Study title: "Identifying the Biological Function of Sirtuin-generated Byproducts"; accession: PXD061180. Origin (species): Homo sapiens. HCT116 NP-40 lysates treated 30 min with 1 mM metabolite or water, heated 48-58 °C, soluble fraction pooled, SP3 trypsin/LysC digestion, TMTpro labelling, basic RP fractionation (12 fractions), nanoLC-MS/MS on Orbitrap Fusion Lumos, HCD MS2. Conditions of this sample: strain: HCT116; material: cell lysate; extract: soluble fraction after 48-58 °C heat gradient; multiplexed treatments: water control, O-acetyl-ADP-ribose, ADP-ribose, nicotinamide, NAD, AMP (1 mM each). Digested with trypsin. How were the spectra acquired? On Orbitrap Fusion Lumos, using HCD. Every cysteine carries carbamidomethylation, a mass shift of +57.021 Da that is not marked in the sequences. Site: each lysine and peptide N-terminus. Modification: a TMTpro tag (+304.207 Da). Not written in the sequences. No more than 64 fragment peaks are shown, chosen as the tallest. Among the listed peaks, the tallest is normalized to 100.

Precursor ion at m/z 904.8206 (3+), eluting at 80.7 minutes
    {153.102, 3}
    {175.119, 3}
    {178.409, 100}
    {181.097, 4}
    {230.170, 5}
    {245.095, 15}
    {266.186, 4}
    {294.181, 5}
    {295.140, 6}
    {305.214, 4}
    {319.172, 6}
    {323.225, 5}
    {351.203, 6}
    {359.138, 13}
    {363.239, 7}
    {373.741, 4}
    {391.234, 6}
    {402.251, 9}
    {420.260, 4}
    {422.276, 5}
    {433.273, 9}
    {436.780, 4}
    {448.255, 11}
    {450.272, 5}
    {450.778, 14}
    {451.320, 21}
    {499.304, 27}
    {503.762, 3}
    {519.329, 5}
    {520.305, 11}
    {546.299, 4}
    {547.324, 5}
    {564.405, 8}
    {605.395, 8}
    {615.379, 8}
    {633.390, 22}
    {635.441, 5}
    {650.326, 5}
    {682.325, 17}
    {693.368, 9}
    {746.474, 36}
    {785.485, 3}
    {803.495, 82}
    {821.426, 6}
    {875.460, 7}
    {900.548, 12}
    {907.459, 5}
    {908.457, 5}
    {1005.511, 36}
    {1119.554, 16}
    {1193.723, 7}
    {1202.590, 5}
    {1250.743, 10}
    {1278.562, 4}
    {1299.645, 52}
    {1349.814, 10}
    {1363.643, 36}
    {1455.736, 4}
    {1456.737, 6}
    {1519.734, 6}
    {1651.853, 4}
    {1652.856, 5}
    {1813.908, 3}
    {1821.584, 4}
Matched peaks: y1 175.119, y3 319.172, y5 546.299, y6 693.368, y7 821.426, y8 908.457, y9 1005.511, y10 1119.554, y12 1363.643, y12 2+ 682.325, y14 1519.734, b1 433.273, b2 520.305, b3 633.390, b4 746.474, b5 803.495, b6 900.548, b9 1193.723, b10 1250.743, b11 1349.814, y11-CH4SO 1202.590, y12-CH4SO 1299.645, y12-CH4SO 2+ 650.326, y14-CH4SO 1455.736, y16-CH4SO 1651.853, b3-H2O 615.379, b5-H2O 785.485, a3 605.395, int PM(ox) 245.095, int PPV 294.181, int PPVG 351.203, int PM(ox)N 359.138, int PPPV 391.234, int PPPVG 448.255, int PPVGV 450.272, int PPPVGV 547.324, whole tag 305.214, y14-CH4SO isotope 1456.737, y16-CH4SO isotope 1652.856
Top candidate: QSLLGPPPVGVPM(ox)NPSQFNLSGR (secure)
Molecular formula: C114[13C]7H195N31[15N]2O35S
Theoretical neutral mass: 2711.4390 Da
Mass error: +0.4 ppm
Matched intensity: 66%
Bonds covered: 17 of 22
Precursor neutral mass: 2711.440 Da